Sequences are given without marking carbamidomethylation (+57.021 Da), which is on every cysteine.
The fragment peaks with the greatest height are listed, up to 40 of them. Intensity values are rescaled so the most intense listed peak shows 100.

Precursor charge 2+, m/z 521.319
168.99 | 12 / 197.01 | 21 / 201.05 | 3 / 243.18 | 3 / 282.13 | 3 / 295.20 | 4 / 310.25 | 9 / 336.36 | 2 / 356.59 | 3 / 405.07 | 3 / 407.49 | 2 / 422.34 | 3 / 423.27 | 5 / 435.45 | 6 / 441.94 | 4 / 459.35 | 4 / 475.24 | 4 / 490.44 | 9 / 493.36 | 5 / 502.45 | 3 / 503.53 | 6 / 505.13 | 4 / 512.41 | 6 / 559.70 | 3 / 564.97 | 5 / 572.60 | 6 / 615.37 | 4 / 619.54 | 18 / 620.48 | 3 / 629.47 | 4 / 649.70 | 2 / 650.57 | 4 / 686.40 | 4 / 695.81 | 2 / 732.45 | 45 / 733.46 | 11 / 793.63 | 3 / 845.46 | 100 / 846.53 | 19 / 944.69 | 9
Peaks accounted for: 168.99 a2+, 197.01 b2+, 282.13 a3+, 310.25 b3+, 490.44 y4+, 512.41 precursor-H2O++, 619.54 y5+, 620.48 y5+ isotope, 732.45 y6+, 733.46 y6+ isotope, 845.46 y7+, 846.53 y7+ isotope, 944.69 y8+
Leading candidate: PVILEPVFK
Posterior probability: 75%
Other possibilities: PVIIGTKADK, 25%
More than one peptide fits the precursor and some of the fragments.
Precursor neutral mass: 1040.623 Da

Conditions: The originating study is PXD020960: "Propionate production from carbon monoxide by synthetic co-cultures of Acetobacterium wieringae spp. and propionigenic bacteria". Organisms in this study: Acetobacterium wieringae and Anaerotignum neopropionicum DSM 3847. Sample conditions: strain: Acetobacterium wieringae strain JM + Anaerotignum neopropionicum DSM 3847; material: cell pellet; treatment: carbon monoxide with 20 mM acetate; medium: basal medium with 1 mM formate, 0.1 g/L yeast extract, 20 mM acetate, CO/N2/CO2 (50:30:20) headspace; time: day 4; extract: SDS lysate, in-gel trypsin digest; fraction: gel slice 1. Protease used: trypsin. MS instrument: LTQ Orbitrap | fragmentation: CID. Expect fragment mass errors of up to 0.5 m/z.